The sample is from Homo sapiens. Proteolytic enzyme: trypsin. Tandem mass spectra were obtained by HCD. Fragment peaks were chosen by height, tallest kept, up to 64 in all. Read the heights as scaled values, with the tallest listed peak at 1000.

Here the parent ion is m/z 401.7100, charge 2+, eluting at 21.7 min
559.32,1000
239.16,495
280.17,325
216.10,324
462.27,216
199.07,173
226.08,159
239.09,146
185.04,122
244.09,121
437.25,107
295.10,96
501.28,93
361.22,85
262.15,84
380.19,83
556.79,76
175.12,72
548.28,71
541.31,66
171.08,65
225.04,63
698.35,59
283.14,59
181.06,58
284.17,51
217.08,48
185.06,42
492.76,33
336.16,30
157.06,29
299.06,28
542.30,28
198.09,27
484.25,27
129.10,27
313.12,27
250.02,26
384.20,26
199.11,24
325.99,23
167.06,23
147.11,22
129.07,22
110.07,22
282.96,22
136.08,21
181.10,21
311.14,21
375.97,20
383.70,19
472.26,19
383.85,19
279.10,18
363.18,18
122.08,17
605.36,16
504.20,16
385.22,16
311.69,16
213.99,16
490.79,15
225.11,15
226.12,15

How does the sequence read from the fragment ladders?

Neutral precursor mass: 801.405 Da, from m/z 401.7100 at charge 2+.

y series | from C-terminus | start H2O + H+ (19.018):
y1 175.12: +156.10 = R
y2 262.15: +87.03 = S
y3 361.22: +99.07 = V
y4 462.27: +101.05 = T
y5 559.32: +97.05 = P
From: last y ion; to: whole peptide (MH+); difference: 243.09 = maybe D + Q, or E + N, or G + W; order not shown

From these steps alone: <243.09>PTVSR.

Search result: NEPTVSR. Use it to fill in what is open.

The gap of 243.09 is NE, calculated 243.086.
Total: 801.398 Da calculated, 801.405 Da from the precursor.

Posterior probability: 98%
Peak assignments: {"175.12": "y1", "262.15": "y2", "361.22": "y3", "462.27": "y4", "559.32": "y5", "280.17": "y5²⁺", "244.09": "b2", "541.31": "y5-H2O", "226.08": "b2-H2O", "216.10": "a2", "181.10": "internal PT-H2O", "199.11": "internal PT"}